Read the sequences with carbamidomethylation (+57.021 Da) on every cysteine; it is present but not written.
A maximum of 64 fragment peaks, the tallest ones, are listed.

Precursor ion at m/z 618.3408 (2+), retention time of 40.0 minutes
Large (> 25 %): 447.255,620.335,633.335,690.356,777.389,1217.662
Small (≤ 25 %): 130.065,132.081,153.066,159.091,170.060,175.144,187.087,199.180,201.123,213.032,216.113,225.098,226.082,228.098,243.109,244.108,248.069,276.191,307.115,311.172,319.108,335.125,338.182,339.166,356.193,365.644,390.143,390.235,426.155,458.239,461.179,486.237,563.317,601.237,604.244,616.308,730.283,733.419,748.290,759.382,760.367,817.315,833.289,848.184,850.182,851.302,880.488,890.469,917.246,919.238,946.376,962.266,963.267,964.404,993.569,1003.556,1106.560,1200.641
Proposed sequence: QNLFLGSLTSR - very strong, 99%
Mods: none
Formula: C54H90N16O17
Precursor error: +0.0 ppm
Matched intensity: 19%
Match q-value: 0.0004
Observed mass: 1234.667 Da
Order not shown by the fragments: Q1-N2, S7-R11
Fragment ions: 563.317 y5 | 620.335 y6 | 733.419 y7 | 880.488 y8 | 993.569 y9 | 243.109 b2 | 356.193 b3 | 225.098 b2-H2O | 226.082 b2-NH3 | 338.182 b3-H2O | 339.166 b3-NH3 | 486.237 b4-NH3

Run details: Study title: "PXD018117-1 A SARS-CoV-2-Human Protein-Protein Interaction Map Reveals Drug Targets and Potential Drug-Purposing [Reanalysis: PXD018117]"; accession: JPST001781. Digested with trypsin. Spectra were acquired on Q Exactive Plus.